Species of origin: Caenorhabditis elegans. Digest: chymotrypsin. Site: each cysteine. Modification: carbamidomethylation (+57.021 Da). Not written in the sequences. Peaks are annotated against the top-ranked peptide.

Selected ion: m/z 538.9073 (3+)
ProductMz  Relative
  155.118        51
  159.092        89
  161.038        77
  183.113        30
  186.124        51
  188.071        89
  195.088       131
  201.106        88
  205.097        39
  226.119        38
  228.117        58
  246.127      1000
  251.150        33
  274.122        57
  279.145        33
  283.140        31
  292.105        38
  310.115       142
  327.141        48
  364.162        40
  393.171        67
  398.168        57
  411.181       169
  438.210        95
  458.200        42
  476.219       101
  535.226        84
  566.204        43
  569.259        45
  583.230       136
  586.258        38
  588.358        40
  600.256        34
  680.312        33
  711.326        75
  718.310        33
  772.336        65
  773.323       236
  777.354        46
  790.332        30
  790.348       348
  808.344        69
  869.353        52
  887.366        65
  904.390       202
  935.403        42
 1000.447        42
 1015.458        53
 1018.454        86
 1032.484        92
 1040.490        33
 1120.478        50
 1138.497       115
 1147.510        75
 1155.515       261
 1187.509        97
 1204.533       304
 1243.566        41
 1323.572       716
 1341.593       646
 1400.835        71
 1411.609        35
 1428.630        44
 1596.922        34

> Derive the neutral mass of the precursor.
By the relation M = (m/z − 1.00728) × 3, M is 1613.700 Da.

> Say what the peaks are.
imm(W)	159.092
internal-HG	195.088
y1	205.097
a2	246.127
internal-IH	251.150
b2	274.122
internal-HGD	310.115
b3-H2O	393.171
b3	411.181
internal-HGDK	438.210
internal-GERD	458.200
b5	583.230
b6	711.326
y6-H2O	772.336
y6-NH3	773.323
y6	790.348
b7-NH3	808.344
y7-NH3	887.366
y7	904.390
y8-NH3	1015.458
y8	1032.484
y9	1147.510
y10-NH3	1187.509
y10	1204.533
y11-H2O	1323.572
y11	1341.593

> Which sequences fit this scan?
CIHGDKNQGERDW, 99%

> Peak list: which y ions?
y1, y6, y7, y8, y9, y10 and y11.